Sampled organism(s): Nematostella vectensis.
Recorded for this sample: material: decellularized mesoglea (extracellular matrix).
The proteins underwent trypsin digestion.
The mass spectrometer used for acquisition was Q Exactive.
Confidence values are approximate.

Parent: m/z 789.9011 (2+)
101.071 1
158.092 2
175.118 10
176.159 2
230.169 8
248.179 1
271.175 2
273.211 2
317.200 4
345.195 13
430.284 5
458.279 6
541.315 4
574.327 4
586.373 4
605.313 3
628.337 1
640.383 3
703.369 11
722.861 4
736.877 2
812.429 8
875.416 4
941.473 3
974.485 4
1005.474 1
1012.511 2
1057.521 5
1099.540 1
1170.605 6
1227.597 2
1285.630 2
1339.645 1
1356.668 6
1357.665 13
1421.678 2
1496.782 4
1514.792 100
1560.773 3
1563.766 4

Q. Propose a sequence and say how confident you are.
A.
#1 [TMT6plex]-DLM[Oxidation]VGDEASQLR [99%]

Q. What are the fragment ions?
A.
345.195  b(1)
703.369  y(6)
175.118  y(1)
230.169  tag ion
812.429  b(6)-CH4SO
1170.605  y(11)-CH4SO
458.279  b(2)
1057.521  y(10)-CH4SO
430.284  a(2)
541.315  b(3)-CH4SO
574.327  y(5)
875.416  y(8)
317.200  a(1)
974.485  y(9)
941.473  b(7)-CH4SO
640.383  b(4)-CH4SO
605.313  b(3)
158.092  y(1)-NH3
271.175  y(2)-NH3
1012.511  b(8)-CH4SO
1227.597  b(10)-CH4SO
101.071  imm(Q)
1099.540  b(9)-CH4SO
1005.474  b(7)

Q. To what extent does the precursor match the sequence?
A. Theoretical m/z 789.9034; mass error -2.9 ppm.

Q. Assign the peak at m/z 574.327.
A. m/z 574.327 is labelled y(5), which refers to the last 5 residues (ASQLR), charge 1+.

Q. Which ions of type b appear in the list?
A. b1, b2, b3 and b7.

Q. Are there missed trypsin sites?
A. There are none.